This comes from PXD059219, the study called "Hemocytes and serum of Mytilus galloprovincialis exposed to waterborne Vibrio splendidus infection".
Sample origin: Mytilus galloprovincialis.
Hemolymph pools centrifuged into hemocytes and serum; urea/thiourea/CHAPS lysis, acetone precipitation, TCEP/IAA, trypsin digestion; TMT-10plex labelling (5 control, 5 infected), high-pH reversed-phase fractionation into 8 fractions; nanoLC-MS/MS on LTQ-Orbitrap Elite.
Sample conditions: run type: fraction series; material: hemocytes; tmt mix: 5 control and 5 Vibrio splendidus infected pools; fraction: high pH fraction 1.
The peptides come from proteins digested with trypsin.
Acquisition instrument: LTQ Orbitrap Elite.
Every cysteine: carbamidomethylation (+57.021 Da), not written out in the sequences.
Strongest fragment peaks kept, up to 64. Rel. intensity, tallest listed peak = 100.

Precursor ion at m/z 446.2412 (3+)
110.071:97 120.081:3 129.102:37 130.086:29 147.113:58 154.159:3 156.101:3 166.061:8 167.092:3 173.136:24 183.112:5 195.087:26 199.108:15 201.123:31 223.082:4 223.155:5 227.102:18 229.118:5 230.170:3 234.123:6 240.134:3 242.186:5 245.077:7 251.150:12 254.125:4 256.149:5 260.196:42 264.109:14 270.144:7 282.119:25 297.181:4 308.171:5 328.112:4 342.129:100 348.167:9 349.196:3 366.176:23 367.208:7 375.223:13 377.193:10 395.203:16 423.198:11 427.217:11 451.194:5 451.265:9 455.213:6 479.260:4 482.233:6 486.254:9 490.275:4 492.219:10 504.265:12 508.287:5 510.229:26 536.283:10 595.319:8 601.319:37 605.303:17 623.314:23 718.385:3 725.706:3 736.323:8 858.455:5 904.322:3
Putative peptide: LDIHGSLPEDLK, good, 90% or LDHIGSLPEDLK, speculative, 5%
Molecular formula: C59H97N15O20 | Share of listed intensity explained: 81% | Bonds covered: 9 of 11 | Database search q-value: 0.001 | Protein match: Arachidonate 5-lipoxygenase (MGAL_10B037563, A0A8B6EVT8) | Residues whose order the peaks leave open: L1-D2, I3-H4
Matched peaks, taking the likeliest candidate:
110.071 Imm-H
129.102 y1-18
130.086 y1-17
147.113 y1
167.092 int. HG-28
195.087 int. HG
199.108 int. PE-28
201.123 a2
223.155 int. IH-28
227.102 int. PE
229.118 b2
240.134 b4^2
242.186 y2-18
245.077 int. ED
251.150 int. IH
260.196 y2
264.109 int. HGS-18
282.119 int. HGS
308.171 int. IHG
342.129 int. PED
366.176 int. DIH
375.223 y3
395.203 int. IHGS
423.198 int. DIHG
427.217 int. SLPE
451.265 a4
455.213 int. LPED
479.260 b4
486.254 y4-18
504.265 y4
508.287 a5
536.283 b5
595.319 a6
601.319 y5
605.303 b6-18
623.314 b6
718.385 b7-18
858.455 y8